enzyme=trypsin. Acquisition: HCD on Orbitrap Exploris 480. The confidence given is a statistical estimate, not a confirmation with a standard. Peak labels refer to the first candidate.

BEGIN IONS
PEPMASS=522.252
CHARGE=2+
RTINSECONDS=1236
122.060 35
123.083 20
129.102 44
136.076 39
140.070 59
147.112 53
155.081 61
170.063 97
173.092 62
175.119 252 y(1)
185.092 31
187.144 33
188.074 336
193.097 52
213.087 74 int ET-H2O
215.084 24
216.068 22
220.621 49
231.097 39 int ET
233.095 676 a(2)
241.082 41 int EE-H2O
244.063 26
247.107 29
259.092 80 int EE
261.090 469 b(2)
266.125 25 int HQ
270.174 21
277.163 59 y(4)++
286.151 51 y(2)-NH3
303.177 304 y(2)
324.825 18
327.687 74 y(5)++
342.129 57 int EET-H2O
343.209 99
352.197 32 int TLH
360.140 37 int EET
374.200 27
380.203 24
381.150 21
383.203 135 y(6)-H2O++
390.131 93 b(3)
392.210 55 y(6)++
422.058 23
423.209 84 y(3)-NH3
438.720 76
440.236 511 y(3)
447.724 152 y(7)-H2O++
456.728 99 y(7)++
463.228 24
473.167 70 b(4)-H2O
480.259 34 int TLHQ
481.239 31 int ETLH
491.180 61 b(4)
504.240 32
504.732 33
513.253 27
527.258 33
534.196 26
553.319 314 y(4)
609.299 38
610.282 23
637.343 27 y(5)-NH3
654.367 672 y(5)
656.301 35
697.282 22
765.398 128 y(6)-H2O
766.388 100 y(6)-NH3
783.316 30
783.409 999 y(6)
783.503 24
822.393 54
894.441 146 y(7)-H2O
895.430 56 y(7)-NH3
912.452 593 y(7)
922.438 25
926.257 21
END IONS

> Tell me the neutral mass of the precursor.
That works out to 1042.489 Da: (m/z − 1.00728) × 2.

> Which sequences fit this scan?
MEETLHQR
Posterior probability: 99%

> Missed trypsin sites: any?
Count: 0.

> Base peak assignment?
m/z 783.409 is assigned as y(6), that is, the last 6 residues (ETLHQR), charge 1+.

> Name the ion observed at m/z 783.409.
The ion y(6) accounts for m/z 783.409: the last 6 residues (ETLHQR), charge 1+.